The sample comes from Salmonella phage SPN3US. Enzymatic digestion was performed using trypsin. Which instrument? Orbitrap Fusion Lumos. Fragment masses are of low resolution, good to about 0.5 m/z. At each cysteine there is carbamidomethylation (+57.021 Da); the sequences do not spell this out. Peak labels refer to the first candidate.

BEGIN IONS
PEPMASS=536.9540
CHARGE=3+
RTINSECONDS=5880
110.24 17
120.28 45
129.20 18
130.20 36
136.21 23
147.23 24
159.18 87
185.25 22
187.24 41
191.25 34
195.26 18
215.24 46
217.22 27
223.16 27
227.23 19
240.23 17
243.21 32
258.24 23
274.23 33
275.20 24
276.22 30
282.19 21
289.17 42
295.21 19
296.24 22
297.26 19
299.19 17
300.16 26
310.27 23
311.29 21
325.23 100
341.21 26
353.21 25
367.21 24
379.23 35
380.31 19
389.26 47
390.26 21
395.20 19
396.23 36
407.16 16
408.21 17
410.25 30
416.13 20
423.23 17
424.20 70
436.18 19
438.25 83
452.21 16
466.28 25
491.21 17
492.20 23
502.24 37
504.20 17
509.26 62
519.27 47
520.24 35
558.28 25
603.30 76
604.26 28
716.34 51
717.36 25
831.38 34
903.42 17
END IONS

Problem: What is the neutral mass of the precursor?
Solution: 1607.840 Da, i.e. (m/z − 1.00728) × 3.

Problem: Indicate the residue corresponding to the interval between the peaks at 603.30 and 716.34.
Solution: Observed 113.04, residue mass 113.08, matched to leucine or isoleucine (L/I).

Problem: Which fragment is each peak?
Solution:
y1 +K: 147.23
y2 +E: 276.22
y3 +L: 389.26
y3^2+: 195.26
y4 +I: 502.24
y5 +T: 603.30
y6 +L: 716.34
y7^2+ +W: 452.21
b3 +AFC: 379.23
b8^2+: 504.20
b7-H2O^2+: 438.25
a2: 191.25
F immonium: 120.28
W immonium: 159.18
y5 13C: 604.26
y6 13C: 717.36

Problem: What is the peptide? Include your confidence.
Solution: AFCQLSWLTILEK
Assignment confidence: 0.99

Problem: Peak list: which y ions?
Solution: y1, y2, y3, y4, y5, y6 and y7.